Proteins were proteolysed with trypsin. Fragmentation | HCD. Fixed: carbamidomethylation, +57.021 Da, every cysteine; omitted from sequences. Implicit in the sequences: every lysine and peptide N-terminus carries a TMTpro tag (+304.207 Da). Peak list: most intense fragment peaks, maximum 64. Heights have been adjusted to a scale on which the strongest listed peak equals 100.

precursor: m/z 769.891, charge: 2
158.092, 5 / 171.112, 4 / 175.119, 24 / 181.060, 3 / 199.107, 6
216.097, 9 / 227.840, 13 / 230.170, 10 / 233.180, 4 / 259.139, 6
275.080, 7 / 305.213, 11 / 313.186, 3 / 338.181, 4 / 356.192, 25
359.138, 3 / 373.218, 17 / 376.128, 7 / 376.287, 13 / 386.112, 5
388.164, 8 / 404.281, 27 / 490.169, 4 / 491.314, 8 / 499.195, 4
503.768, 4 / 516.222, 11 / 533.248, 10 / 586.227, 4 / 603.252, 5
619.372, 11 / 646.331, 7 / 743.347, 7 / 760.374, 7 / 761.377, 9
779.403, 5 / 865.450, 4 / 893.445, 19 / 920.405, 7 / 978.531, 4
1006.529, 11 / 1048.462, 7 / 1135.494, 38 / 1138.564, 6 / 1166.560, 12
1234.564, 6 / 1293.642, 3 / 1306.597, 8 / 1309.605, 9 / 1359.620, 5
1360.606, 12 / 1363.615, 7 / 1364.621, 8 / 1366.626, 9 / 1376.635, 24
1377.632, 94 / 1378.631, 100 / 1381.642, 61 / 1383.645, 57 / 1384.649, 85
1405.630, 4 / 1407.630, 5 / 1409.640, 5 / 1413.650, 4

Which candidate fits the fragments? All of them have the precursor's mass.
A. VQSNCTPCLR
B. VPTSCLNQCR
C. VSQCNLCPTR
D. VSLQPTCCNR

Candidate C: VSQCNLCPTR.

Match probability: 99%
Annotation: 175.119 = y1+ +R; 373.218 = y3+ +PT; 533.248 = y4+ +C; 646.331 = y5+ +L; 760.374 = y6+ +N; 920.405 = y7+ +C; 1048.462 = y8+ +Q; 1135.494 = y9+ +S; 404.281 = b1+ +V; 491.314 = b2+ +S; 619.372 = b3+ +Q; 779.403 = b4+ +C; 893.445 = b5+ +N; 1006.529 = b6+ +L; 1166.560 = b7+ +C; 158.092 = y1-NH3+; 259.139 = y2-NH3+; 356.192 = y3-NH3+; 516.222 = y4-NH3+; 743.347 = y6-NH3+; 376.287 = a1+; 865.450 = a5+; 978.531 = a6+; 1138.564 = a7+; 761.377 = precursor-NH3++; 359.138 = internal CPT; 376.128 = internal SQC; 388.164 = internal CNL; 490.169 = internal SQCN; 305.213 = cleaved tag